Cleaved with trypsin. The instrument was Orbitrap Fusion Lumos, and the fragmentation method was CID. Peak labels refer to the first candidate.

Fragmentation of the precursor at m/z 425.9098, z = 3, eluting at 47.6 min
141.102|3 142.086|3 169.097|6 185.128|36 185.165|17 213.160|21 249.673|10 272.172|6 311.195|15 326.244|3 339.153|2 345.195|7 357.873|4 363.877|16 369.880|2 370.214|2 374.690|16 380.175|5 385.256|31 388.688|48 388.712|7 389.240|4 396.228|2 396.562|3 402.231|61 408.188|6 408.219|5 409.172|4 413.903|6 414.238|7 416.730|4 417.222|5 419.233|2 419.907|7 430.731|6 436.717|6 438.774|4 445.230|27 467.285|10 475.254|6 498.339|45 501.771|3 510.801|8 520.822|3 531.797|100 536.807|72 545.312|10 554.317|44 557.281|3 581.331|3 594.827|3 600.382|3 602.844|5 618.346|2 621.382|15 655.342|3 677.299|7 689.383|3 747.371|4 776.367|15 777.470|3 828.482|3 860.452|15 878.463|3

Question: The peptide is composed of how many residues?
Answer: Peptide length = 13 residues.

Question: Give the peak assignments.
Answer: 141.102 (a2) | 169.097 (b2) | 311.195 (y5++) | 369.880 (y11+++) | 370.214 (y11+++ 13C) | 389.240 (y7++) | 402.231 (y12+++) | 419.907 (p-H2O+++) | 438.774 (y8++) | 445.230 (b10++) | 467.285 (y9++) | 510.801 (y10++) | 545.312 (y11-H2O++) | 554.317 (y11++) | 602.844 (y12++) | 621.382 (y5) | 655.342 (b8) | 777.470 (y7)

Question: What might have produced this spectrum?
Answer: APSSGVGVPHVLR
Est. probability: 99%
Also possible: none found
Probable co-eluting peptide: NRYENVIIPR, 3+, precursor 425.24. Ions: 272.172 (y2) | 385.256 (y3) | 498.339 (y4) | 677.299 (b5) | 776.367 (b6)